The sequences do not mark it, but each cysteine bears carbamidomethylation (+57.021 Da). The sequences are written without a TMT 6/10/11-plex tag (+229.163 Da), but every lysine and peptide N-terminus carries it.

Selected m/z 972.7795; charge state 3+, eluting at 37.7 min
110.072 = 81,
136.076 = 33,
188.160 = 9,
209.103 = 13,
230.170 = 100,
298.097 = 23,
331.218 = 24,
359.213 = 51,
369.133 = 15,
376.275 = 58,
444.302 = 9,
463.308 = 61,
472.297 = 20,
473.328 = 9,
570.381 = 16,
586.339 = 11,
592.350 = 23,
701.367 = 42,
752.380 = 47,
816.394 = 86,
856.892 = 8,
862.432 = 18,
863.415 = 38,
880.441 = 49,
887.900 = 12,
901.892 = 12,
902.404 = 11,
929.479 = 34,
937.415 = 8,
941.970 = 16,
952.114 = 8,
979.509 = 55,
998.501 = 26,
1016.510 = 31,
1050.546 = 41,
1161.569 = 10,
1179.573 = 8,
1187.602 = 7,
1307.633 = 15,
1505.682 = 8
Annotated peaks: H immonium at 110.072, Y immonium at 136.076, internal HA at 209.103, cleaved tag at 230.170, internal CH at 298.097, a1+ at 331.218, b1+ at 359.213, internal CHA at 369.133, y1+ at 376.275, a2+ at 444.302, y2+ at 463.308, b2+ at 472.297, b3+ at 586.339, y3+ at 592.350, b4+ at 701.367, y4+ at 752.380, b5+ at 816.394, y5-H2O+ at 862.432, y5-NH3+ at 863.415, y5+ at 880.441, b6+ at 929.479, y6+ at 979.509, b7-H2O+ at 998.501, b7+ at 1016.510, y7+ at 1050.546, b8-H2O+ at 1161.569, b8+ at 1179.573, y8+ at 1187.602, b9+ at 1307.633
Peptide candidates:
1. EINDDLSYQM[+15.9949]DCHAVQCESK, confident, 99%
Modifications: oxidation on M10
Monoisotopic mass: 2915.3141 Da
Precursor error: +0.9 ppm
Backbone bonds with an ion: 17 of 19
Protein's organism: Mus musculus

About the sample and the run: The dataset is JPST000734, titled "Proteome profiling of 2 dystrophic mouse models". The specimen is from Mus musculus. Conditions of this sample: strain: C57BL/6 background; material: tibialis anterior muscle; health: mixed: healthy and Duchenne muscular dystrophy models; time: 16 weeks of age; multiplexed genotypes: wild type, mdx, mdx52 (3 mice each); fraction: IEF fraction 19. enzyme=trypsin. Run on Q Exactive, fragmented with HCD.